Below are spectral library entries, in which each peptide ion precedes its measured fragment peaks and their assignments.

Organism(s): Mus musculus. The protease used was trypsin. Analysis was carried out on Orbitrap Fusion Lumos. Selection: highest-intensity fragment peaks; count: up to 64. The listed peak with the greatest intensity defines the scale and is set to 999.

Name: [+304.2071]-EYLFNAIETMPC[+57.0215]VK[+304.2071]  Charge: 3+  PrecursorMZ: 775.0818
[110.07,134]
[120.08,386] = F immonium
[136.08,188] = Y immonium
[159.09,72]
[175.12,69]
[185.09,80]
[186.09,49] = internal NA
[195.08,61]
[199.11,64]
[213.09,113]
[226.12,56]
[227.10,292]
[229.12,51]
[230.10,98] = internal PC[+57.0215]-CO
[230.17,228]
[243.13,94] = internal IE
[258.09,98] = internal PC[+57.0215]
[262.12,223] = internal FN
[305.21,158] = cleaved tag
[323.22,55]
[326.17,128]
[355.71,57]
[373.13,77]
[376.25,91]
[388.29,101]
[395.19,72]
[404.24,122] = y4++
[420.24,68]
[429.24,121]
[434.26,161] = b1+
[451.32,834] = y1+
[486.22,51]
[486.26,62]
[489.33,123]
[521.78,253]
[534.28,240]
[538.35,172]
[548.37,57]
[550.39,252] = y2+
[552.37,185]
[572.37,69]
[590.38,208]
[597.32,315] = b2+
[626.28,52]
[667.39,63]
[669.35,161]
[682.41,80] = a3+
[689.45,77]
[690.45,330]
[697.35,429]
[710.40,999] = b3+
[764.45,262]
[768.42,77]
[796.41,343]
[807.47,688] = y4+
[829.47,60] = a4+
[857.47,489] = b4+
[879.47,61]
[916.55,65]
[917.55,69]
[969.45,64]
[971.51,375] = b5+
[1014.55,80] = a6+
[1042.55,542] = b6+
Est. probability: 99%

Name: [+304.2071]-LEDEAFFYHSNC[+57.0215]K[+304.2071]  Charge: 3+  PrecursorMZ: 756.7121
[110.07,756] = H immonium
[120.08,709] = F immonium
[136.08,302] = Y immonium
[141.10,119]
[159.09,120]
[169.10,58]
[173.15,78]
[175.12,154]
[181.58,55]
[185.09,75]
[207.09,60] = internal HS-H2O
[213.09,112]
[225.10,119] = internal HS
[230.17,505]
[232.18,129]
[245.08,62] = internal ED
[301.13,130] = internal YH
[305.21,657] = cleaved tag
[308.13,64]
[323.22,213]
[336.13,138]
[371.16,62]
[388.29,298]
[390.30,142] = a1+
[404.28,83]
[407.20,85]
[418.30,435] = b1+
[420.24,57]
[435.20,138]
[451.32,504] = y1+
[467.31,86]
[475.25,77] = y5++
[504.22,58]
[508.34,444]
[517.37,54]
[547.34,197] = b2+
[579.38,307]
[595.23,121]
[611.35,119] = y2+
[662.37,446] = b3+
[676.43,634]
[705.87,57]
[725.39,127] = y3+
[748.45,61]
[763.42,60] = a4+
[791.41,535] = b4+
[812.42,398] = y4+
[820.47,90]
[834.45,61] = a5+
[844.50,151]
[862.45,999] = b5+
[888.51,135]
[934.51,91]
[946.96,57]
[949.48,92] = y5+
[975.43,114]
[981.52,160] = a6+
[1009.51,512] = b6+
[1128.58,90] = a7+
[1156.58,215] = b7+
[1319.64,54] = b8+
[1356.78,168]
[1438.72,223]
[1512.90,183]
Est. probability: 99%